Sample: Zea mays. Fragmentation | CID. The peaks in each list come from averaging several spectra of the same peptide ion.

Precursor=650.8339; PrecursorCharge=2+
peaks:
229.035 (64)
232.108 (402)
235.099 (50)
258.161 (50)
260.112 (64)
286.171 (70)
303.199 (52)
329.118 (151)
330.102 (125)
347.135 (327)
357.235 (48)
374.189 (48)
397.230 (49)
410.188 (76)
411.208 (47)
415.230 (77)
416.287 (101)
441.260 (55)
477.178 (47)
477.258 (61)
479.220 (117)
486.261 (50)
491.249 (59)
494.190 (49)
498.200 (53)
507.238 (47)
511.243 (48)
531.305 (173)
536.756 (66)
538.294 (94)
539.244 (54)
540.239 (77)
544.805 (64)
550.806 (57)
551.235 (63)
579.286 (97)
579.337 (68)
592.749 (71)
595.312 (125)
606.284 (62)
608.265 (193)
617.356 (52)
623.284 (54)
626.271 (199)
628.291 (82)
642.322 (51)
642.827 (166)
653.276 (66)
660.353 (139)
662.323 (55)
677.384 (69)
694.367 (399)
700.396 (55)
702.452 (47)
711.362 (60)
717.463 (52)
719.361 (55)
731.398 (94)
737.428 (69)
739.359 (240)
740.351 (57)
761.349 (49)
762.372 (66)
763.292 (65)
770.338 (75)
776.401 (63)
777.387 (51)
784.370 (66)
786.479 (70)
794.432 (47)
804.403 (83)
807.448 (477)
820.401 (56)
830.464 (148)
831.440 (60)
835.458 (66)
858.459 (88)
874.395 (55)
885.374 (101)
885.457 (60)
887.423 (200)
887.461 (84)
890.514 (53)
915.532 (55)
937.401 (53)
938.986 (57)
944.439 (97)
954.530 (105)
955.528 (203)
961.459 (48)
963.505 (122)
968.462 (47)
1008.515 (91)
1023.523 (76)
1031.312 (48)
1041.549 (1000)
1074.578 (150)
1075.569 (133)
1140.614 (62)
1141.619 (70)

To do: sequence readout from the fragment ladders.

Precursor m/z = 650.8339, charge = 2+, neutral mass = 1299.653 Da.

y fragments, read from the C-terminus, starting with one water and one proton (19.018):
y(n) 303.199: +284.181 = a gap that fits K + R (order open)
y(n) 416.287: +113.088 = L/I
y(n) 531.305: +115.018 = D
y(n) 694.367: +163.062 = Y
y(n) 807.448: +113.081 = L/I
y(n) 954.530: +147.082 = F
y(n) 1041.549: +87.019 = S
y(n) 1140.614: +99.065 = V
What is left from the last y ion to MH+: 160.05 = a gap that fits C + G (order open)

b ions, from the N-terminus, starting at a proton (1.007):
b(n) 347.135: +346.128 = residues left unassigned
b(n) 494.190: +147.055 = F
b(n) 770.338: +276.148 = a gap that fits L/I + Y (order open)
b(n) 885.374: +115.036 = D

What the steps support is [gap 160.05]VSFLYDL[gap 284.181]; they leave the rest open. L is written for L/I.

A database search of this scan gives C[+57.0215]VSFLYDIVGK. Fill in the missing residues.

160.05: C[+57.0215], 160.031 by calculation
284.181: VGK, 284.185 by calculation
The whole peptide comes to 1299.653 Da, against 1299.653 measured.

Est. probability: 99%
Identified fragments:
232.108	a2
286.171	y3-NH3
303.199	y3
329.118	b3-H2O
347.135	b3
416.287	y4
491.249	int(YDIV)
494.190	b4
511.243	int(SFLY)
531.305	y5
539.244	int(FLYD)
642.322	precursor-NH3^2
694.367	y6
770.338	b6
807.448	y7
885.374	b7
954.530	y8
1023.523	y9-H2O
1041.549	y9
1140.614	y10
1141.619	y10 isotope